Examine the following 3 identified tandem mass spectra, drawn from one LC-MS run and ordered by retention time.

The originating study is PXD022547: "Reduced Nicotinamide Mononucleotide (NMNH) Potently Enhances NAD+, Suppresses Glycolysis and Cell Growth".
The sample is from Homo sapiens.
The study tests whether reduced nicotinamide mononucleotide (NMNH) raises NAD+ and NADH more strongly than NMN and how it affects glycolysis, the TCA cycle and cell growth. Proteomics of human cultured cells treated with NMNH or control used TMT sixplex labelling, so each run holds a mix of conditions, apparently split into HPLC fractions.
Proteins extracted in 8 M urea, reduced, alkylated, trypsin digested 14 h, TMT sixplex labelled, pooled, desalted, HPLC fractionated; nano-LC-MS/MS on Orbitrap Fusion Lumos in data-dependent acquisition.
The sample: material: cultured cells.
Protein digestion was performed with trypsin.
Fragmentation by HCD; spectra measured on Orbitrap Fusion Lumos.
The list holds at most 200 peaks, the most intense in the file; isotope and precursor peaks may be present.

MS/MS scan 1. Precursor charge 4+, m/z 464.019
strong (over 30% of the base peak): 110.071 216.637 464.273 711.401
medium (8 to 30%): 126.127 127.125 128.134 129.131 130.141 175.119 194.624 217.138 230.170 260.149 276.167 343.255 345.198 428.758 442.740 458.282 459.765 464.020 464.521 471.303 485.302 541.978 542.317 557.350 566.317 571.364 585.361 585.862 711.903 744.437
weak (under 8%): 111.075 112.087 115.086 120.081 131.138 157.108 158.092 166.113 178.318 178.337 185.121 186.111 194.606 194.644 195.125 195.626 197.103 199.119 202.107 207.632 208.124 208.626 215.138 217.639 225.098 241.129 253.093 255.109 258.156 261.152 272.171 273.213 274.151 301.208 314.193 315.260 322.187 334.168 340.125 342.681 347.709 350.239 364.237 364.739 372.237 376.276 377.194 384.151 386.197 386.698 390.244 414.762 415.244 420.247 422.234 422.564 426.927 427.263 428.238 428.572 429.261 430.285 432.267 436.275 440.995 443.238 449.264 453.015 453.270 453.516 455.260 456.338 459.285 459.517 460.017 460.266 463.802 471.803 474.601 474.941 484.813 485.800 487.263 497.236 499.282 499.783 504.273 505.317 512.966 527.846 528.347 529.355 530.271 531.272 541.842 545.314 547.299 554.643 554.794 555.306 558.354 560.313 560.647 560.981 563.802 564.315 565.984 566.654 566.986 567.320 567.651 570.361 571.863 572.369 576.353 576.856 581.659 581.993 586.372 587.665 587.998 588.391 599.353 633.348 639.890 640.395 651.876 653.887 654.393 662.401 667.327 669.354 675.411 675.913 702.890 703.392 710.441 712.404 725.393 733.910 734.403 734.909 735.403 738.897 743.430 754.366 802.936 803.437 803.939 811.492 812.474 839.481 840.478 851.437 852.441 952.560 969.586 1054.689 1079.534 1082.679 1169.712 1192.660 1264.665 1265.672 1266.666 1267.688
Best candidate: (+229.16)-LIDREIISHDTRR, 99%
Fragment matches: 175.119 (y1), 166.113 (y2²⁺), 432.267 (y3), 216.637 (y3²⁺), 547.299 (y4), 274.151 (y4²⁺), 342.681 (y5²⁺), 386.197 (y6²⁺), 442.740 (y7²⁺), 499.282 (y8²⁺), 563.802 (y9²⁺), 428.238 (y10³⁺), 504.273 (y12³⁺), 343.255 (b1), 456.338 (b2), 571.364 (b3), 364.237 (b4²⁺), 428.758 (b5²⁺), 969.586 (b6), 485.302 (b6²⁺), 1082.679 (b7), 541.842 (b7²⁺), 1169.712 (b8), 585.361 (b8²⁺), 653.887 (b9²⁺), 711.401 (b10²⁺), 474.601 (b10³⁺), 157.108 (y1-H2O), 158.092 (y1-NH3), 314.193 (y2-NH3), 415.244 (y3-NH3), 207.632 (y3-H2O²⁺), 208.124 (y3-NH3²⁺), 530.271 (y4-NH3), 667.327 (y5-NH3), 334.168 (y5-NH3²⁺), 754.366 (y6-NH3), 377.194 (y6-H2O²⁺), 554.794 (y9-H2O²⁺), 1265.672 (y10-NH3), 710.441 (b4-NH3), 839.481 (b5-NH3), 420.247 (b5-NH3²⁺), 952.560 (b6-NH3), 576.353 (b8-H2O²⁺), 702.890 (b10-NH3²⁺), 315.260 (a1), 1054.689 (a7), 459.517 (precursor-H2O⁴⁺), 459.765 (precursor-NH3⁴⁺), 464.020 (precursor⁴⁺), 197.103 (int SH-CO), 225.098 (int SH), 253.093 (int HD), 258.156 (int TR), 340.125 (int SHD), 110.071 (imm(H)), 112.087 (imm(R-NH3)), 230.170 (intact tag), 126.127 (tag reporter), 127.125 (tag reporter), 128.134 (tag reporter), 129.131 (tag reporter), 130.141 (tag reporter), 131.138 (tag reporter), 111.075 (imm(H) 13C), 208.626 (y3-NH3²⁺ 13C), 217.138 (y3²⁺ 13C), 217.639 (y3²⁺ 13C2), 364.739 (b4²⁺ 13C), 386.698 (y6²⁺ 13C), 428.572 (y10³⁺ 13C), 429.261 (b5²⁺ 13C), 443.238 (y7²⁺ 13C), 460.017 (precursor-NH3⁴⁺ 13C), 460.266 (precursor-NH3⁴⁺ 13C2), 464.273 (precursor⁴⁺ 13C), 464.521 (precursor⁴⁺ 13C2), 485.800 (b6²⁺ 13C), 499.783 (y8²⁺ 13C), 531.272 (y4-NH3 13C), 572.369 (b3 13C), 576.856 (b8-H2O²⁺ 13C), 585.862 (b8²⁺ 13C), 654.393 (b9²⁺ 13C), 703.392 (b10-NH3²⁺ 13C), 711.903 (b10²⁺ 13C), 712.404 (b10²⁺ 13C2), 840.478 (b5-NH3 13C), 1266.666 (y10-NH3 13C)

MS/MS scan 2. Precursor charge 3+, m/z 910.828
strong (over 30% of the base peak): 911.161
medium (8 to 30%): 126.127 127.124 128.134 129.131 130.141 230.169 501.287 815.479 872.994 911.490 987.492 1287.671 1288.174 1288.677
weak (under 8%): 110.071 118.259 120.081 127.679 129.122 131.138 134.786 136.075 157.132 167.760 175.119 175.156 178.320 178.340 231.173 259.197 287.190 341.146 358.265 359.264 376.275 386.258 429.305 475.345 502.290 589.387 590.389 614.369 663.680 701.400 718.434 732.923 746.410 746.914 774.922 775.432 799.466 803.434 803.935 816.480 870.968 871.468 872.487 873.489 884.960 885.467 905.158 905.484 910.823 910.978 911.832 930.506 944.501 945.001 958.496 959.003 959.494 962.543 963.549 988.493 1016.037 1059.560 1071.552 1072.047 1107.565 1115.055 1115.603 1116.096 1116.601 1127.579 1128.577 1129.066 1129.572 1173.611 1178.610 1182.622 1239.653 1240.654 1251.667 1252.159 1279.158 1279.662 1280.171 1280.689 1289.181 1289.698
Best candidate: (+229.16)-GVDLSGNDFK(+229.16)GGYFPENVK(+229.16), 99%
Fragment matches: 376.275 (y1), 475.345 (y2), 589.387 (y3), 718.434 (y4), 815.479 (y5), 962.543 (y6), 1182.622 (y8), 1239.653 (y9), 872.487 (y11²⁺), 1115.603 (y16²⁺), 287.190 (b1), 386.258 (b2), 501.287 (b3), 614.369 (b4), 701.400 (b5), 987.492 (b8), 746.410 (b10²⁺), 774.922 (b11²⁺), 803.434 (b12²⁺), 884.960 (b13²⁺), 958.496 (b14²⁺), 1071.552 (b16²⁺), 1128.577 (b17²⁺), 259.197 (a1), 358.265 (a2), 959.494 (a8), 905.158 (precursor-NH3³⁺), 910.823 (precursor³⁺), 341.146 (int PEN), 120.081 (imm(F)), 136.075 (imm(Y)), 230.169 (intact tag), 126.127 (tag reporter), 127.124 (tag reporter), 128.134 (tag reporter), 129.131 (tag reporter), 130.141 (tag reporter), 131.138 (tag reporter), 231.173 (intact tag 13C), 359.264 (a2 13C), 502.290 (b3 13C), 590.389 (y3 13C), 746.914 (b10²⁺ 13C), 803.935 (b12²⁺ 13C), 816.480 (y5 13C), 872.994 (y11²⁺ 13C), 873.489 (y11²⁺ 13C2), 885.467 (b13²⁺ 13C), 905.484 (precursor-NH3³⁺ 13C), 959.003 (b14²⁺ 13C), 963.549 (y6 13C), 988.493 (b8 13C), 1072.047 (b16²⁺ 13C), 1240.654 (y9 13C)

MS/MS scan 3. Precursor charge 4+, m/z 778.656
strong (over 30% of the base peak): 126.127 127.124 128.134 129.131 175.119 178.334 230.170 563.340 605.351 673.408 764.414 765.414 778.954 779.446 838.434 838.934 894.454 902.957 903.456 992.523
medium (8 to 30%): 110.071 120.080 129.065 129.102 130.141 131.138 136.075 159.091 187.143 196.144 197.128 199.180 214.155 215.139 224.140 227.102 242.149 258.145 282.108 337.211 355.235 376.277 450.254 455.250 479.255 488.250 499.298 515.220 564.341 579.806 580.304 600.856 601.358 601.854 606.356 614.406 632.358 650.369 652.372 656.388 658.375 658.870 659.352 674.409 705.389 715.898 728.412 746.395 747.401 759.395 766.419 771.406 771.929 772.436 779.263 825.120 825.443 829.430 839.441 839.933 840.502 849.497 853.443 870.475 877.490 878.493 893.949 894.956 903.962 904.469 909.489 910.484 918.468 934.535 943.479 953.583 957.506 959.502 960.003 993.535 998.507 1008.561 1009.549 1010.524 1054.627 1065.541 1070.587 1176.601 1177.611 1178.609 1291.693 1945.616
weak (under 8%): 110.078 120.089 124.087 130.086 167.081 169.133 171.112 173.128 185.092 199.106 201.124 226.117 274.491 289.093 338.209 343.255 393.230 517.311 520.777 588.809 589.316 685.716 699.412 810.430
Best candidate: (+229.16)-YGISNIDTTIEGTSDDLTVVDAASLRR, 99%
Fragment matches: 175.119 (y1), 673.408 (y6), 337.211 (y6²⁺), 600.856 (y11²⁺), 658.375 (y12²⁺), 759.395 (y14²⁺), 838.434 (y16²⁺), 902.957 (y17²⁺), 959.502 (y18²⁺), 393.230 (b1), 450.254 (b2), 563.340 (b3), 650.369 (b4), 764.414 (b5), 877.490 (b6), 992.523 (b7), 656.388 (y6-NH3), 771.406 (y7-NH3), 870.475 (y8-NH3), 1070.587 (y10-NH3), 829.430 (y16-H2O²⁺), 893.949 (y17-H2O²⁺), 894.454 (y17-NH3²⁺), 632.358 (b4-H2O), 746.395 (b5-H2O), 1176.601 (b9-H2O), 849.497 (a6), 171.112 (int GI), 173.128 (int IS-CO), 187.143 (int TI-CO), 197.128 (int TI-H2O), 201.124 (int IS), 215.139 (int TI), 258.145 (int GIS), 136.075 (imm(Y)), 230.170 (intact tag), 126.127 (tag reporter), 127.124 (tag reporter), 128.134 (tag reporter), 129.131 (tag reporter), 130.141 (tag reporter), 131.138 (tag reporter), 564.341 (b3 13C), 601.358 (y11²⁺ 13C), 601.854 (y11²⁺ 13C2), 674.409 (y6 13C), 765.414 (b5 13C), 766.419 (b5 13C2), 838.934 (y16²⁺ 13C), 839.441 (y16²⁺ 13C2), 878.493 (b6 13C), 894.956 (y17-NH3²⁺ 13C), 903.456 (y17²⁺ 13C), 903.962 (y17²⁺ 13C2), 904.469 (y17²⁺ 13C3), 960.003 (y18²⁺ 13C), 1177.611 (b9-H2O 13C), 1178.609 (b9-H2O 13C2)